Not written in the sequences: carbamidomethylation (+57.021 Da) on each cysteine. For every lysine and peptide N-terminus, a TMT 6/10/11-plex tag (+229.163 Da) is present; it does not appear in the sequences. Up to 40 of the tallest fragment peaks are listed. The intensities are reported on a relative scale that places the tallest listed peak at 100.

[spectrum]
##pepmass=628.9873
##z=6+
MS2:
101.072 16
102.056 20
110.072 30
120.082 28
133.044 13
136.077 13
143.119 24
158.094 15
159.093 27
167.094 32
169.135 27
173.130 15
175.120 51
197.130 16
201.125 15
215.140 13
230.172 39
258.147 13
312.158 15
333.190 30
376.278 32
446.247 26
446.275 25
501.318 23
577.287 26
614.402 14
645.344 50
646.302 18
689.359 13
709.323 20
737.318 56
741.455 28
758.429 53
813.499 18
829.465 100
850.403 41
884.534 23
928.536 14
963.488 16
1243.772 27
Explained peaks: [(175.120, "y1"), (333.190, "y3"), (446.275, "y4"), (689.359, "y6"), (446.247, "b2"), (577.287, "b3"), (737.318, "b4"), (850.403, "b5"), (963.488, "b6"), (158.094, "y1-NH3"), (709.323, "a4"), (258.147, "int. SLG"), (101.072, "imm(Q)"), (102.056, "imm(E)"), (110.072, "imm(H)"), (133.044, "imm(C(cam))"), (230.172, "cleaved tag")]
Top hit: SEMCLILESLGIPVEVHHHEVAGQGQNEIGTR (confidence 90%)
PTMs: only the fixed ones
Molecular formula: C158[13C]4H263N46[15N]O52S2
Monoisotopic mass: 3767.8926 Da
Bond coverage: 9 of 31
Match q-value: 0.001
Protein match: Glutamine synthetase (glnA1, Q0K990)
Position in protein: 196-227
Order taken from the database: S1-E2, L7-Q26, N27-E28, G30-T31

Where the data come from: The sample was sourced from Cupriavidus necator H16. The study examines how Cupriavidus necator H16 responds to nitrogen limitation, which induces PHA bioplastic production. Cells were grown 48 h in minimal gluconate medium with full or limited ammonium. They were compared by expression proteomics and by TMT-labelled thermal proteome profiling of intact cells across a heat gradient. Cells lysed in urea or heated over a 30–100 °C gradient then lysed; tryptic digestion, TMT-10plex labelling for thermal profiling; nano-LC C18, 300 min gradient; Q Exactive positive mode, top-12 DDA HCD; MaxQuant search. Experimental condition: strain: H16; material: cells. Protease for the digest: trypsin. What were the spectra measured on? Q Exactive. The software merged each recognised isotope cluster into one peak at charge 1.